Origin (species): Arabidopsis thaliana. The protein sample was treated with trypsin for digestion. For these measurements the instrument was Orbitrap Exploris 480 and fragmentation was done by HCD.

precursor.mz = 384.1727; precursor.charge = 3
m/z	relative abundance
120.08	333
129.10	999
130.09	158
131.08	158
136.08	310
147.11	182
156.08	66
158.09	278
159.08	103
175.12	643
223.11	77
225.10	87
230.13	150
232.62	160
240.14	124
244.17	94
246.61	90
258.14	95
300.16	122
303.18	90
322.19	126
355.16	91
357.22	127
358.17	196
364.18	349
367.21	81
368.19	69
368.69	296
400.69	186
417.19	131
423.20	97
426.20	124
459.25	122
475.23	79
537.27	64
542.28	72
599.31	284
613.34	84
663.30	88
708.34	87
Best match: SAM[Oxidation]HGNSFQR (prob. 0.99)
Modifications: oxidation on M3
Molecular formula: C46H71N17O16S
Error: -2.0 ppm
Matched intensity: 27%
Order taken from the database: G5-N6, S7-F8
What each peak is: y1 (175.12) | imm(F) (120.08) | y1-17 (158.09) | a2 (131.08) | b2 (159.08) | y7^2 (423.20) | y9^3 (355.16) | y2 (303.18) | y6 (708.34) | y4 (537.27)